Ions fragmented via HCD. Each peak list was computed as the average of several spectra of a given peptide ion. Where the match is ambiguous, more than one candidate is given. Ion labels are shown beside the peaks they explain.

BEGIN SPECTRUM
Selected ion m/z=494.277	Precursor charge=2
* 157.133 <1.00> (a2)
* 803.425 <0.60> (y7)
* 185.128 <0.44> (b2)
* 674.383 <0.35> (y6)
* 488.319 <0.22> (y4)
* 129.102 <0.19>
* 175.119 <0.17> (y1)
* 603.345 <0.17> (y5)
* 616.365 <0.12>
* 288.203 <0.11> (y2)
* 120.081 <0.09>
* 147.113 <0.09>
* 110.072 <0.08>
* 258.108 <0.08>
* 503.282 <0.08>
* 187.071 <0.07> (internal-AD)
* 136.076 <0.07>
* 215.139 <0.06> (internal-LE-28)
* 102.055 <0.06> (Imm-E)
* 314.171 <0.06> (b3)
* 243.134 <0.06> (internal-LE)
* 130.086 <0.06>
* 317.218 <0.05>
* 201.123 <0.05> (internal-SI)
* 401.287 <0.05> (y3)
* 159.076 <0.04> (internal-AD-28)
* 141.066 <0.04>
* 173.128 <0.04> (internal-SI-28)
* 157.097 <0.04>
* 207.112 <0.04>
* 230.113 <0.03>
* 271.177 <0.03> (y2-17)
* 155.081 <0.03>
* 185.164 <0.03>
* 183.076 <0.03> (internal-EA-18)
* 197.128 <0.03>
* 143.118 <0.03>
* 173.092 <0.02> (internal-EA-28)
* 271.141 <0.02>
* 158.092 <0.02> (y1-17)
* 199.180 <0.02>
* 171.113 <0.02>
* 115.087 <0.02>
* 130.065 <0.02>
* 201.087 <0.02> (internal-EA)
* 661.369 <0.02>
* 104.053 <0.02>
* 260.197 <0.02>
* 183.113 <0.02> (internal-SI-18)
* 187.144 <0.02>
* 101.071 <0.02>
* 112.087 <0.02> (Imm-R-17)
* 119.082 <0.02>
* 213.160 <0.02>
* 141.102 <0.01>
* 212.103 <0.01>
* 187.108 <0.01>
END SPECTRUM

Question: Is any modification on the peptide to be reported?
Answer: None to report.

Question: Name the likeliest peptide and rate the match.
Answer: {"ALEADSILR": "99%"}

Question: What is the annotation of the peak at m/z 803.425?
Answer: m/z 803.425 is due to y7, that is, the last 7 residues (EADSILR), charge 1+.

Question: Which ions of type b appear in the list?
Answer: b2 and b3.

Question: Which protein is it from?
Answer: Glycolate oxidase iron-sulfur subunit (glcF, P52074), residues 15 to 23.

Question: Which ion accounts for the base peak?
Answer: The peak at m/z 157.133 is the ion a2, which here means the first 2 residues (AL), charge 1+, minus CO.